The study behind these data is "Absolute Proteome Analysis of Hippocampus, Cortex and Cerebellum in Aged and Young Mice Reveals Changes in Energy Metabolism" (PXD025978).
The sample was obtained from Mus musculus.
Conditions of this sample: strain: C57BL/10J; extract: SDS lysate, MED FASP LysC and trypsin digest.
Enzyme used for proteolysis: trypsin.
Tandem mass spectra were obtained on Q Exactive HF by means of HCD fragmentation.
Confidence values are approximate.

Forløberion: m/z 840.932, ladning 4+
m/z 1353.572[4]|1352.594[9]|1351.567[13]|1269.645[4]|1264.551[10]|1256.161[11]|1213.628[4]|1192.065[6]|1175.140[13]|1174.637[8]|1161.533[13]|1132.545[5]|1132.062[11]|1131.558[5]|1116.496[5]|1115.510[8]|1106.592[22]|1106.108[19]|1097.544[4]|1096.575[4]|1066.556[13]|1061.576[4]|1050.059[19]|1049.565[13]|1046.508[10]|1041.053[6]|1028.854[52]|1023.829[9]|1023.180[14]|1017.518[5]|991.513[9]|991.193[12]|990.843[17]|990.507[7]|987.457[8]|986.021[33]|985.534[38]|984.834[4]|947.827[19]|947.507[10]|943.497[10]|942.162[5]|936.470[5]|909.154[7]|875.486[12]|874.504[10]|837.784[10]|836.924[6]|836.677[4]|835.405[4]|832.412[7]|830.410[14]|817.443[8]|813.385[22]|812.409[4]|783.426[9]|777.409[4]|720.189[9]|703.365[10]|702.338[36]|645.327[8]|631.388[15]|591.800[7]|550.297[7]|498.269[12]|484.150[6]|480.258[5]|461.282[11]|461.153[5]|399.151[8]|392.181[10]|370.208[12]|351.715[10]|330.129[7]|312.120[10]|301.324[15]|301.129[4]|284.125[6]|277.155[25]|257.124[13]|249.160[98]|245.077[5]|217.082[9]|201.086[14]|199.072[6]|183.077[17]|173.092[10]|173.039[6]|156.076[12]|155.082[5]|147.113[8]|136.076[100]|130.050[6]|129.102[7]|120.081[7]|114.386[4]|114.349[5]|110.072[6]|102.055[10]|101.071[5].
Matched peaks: 147.113 = y1 +K, 461.282 = y4 +TGR, 631.388 = y6 +GL, 351.715 = y7(2+) +A, 817.443 = y8 +D, 550.297 = y11(2+) +PQG, 1213.628 = y13 +GG, 985.534 = y20(2+), 1049.565 = y21(2+) +Q, 1106.108 = y22(2+) +L, 1174.637 = y23(2+) +H, 783.426 = y23(3+), 1256.161 = y24(2+) +Y, 837.784 = y24(3+), 875.486 = y25(3+) +I, 909.154 = y26(3+) +T, 947.507 = y27(3+) +D, 990.507 = y28(3+) +E, 1028.854 = y29(3+) +D, 1066.556 = y30(3+) +L, 277.155 = b2 +YL, 392.181 = b3 +D, 1131.558 = b20(2+), 129.102 = y1-18, 1041.053 = y21-17(2+), 249.160 = a2, 836.677 = precursor-17(4+), 155.082 = int(GP), 199.072 = int(DT-18), 217.082 = int(DT), 245.077 = int(DE), 301.129 = int(YH), 461.153 = int(DEDT), 101.071 = immonium Q, 102.055 = immonium E, 110.072 = immonium H, 120.081 = immonium F, 136.076 = immonium Y, 836.924 = precursor-17(4+) 13C, 990.843 = y28(3+) 13C, 1050.059 = y21(2+) 13C, 1132.062 = b20(2+) 13C, 1175.140 = y23(2+) 13C
Match: YLDEDTIYHLQPSGRFVIGGPQGDAGLTGRK, confident
Modified residues: none
Matched intensity: 54%